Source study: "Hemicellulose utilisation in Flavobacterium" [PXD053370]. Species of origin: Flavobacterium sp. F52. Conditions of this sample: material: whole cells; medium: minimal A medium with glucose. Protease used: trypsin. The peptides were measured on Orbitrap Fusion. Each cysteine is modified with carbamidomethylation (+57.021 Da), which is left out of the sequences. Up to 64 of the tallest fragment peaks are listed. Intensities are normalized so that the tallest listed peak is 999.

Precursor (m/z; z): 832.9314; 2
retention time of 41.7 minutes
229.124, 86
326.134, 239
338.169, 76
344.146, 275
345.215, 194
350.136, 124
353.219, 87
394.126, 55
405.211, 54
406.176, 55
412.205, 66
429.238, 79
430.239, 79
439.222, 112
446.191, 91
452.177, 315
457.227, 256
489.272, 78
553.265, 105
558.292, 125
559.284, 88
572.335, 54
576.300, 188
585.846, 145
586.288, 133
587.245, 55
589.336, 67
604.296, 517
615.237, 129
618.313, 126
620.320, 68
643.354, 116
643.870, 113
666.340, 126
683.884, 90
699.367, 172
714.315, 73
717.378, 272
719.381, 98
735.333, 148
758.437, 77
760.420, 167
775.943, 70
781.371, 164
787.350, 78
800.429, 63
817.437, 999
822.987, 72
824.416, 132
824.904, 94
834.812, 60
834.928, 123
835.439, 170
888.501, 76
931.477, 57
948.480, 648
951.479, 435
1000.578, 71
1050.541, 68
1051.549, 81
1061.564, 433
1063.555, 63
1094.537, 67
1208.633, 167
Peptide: EVDLFLMGSTNLPTK [firm]
Modified residues: none
Chemical formula: C74H121N17O24S
Precursor mass error: -0.5 ppm
Matched intensity: 52%
Bonds covered: 8 of 14
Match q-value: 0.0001
Observed mass: 1663.848 Da
Ions assigned:
229.124, 86 [?]
326.134, 239 [b3-H2O]
338.169, 76 [?]
344.146, 275 [b3]
345.215, 194 [y3]
350.136, 124 [?]
353.219, 87 [?]
394.126, 55 [?]
405.211, 54 [?]
406.176, 55 [?]
412.205, 66 [?]
429.238, 79 [?]
430.239, 79 [?]
439.222, 112 [b4-H2O]
446.191, 91 [?]
452.177, 315 [?]
457.227, 256 [b4]
489.272, 78 [DLFL internal]
553.265, 105 [?]
558.292, 125 [?]
559.284, 88 [?]
572.335, 54 [y5]
576.300, 188 [a5]
585.846, 145 [?]
586.288, 133 [b5-H2O]
587.245, 55 [?]
589.336, 67 [?]
604.296, 517 [b5]
615.237, 129 [?]
618.313, 126 [?]
620.320, 68 [?]
643.354, 116 [?]
643.870, 113 [?]
666.340, 126 [?]
683.884, 90 [?]
699.367, 172 [b6-H2O]
714.315, 73 [?]
717.378, 272 [b6]
719.381, 98 [?]
735.333, 148 [?]
758.437, 77 [?]
760.420, 167 [y7]
775.943, 70 [?]
781.371, 164 [?]
787.350, 78 [?]
800.429, 63 [?]
817.437, 999 [y8]
822.987, 72 [?]
824.416, 132 [prec-NH3(2+)]
824.904, 94 [?]
834.812, 60 [?]
834.928, 123 [?]
835.439, 170 [?]
888.501, 76 [?]
931.477, 57 [?]
948.480, 648 [y9]
951.479, 435 [?]
1000.578, 71 [?]
1050.541, 68 [?]
1051.549, 81 [?]
1061.564, 433 [y10]
1063.555, 63 [?]
1094.537, 67 [?]
1208.633, 167 [y11]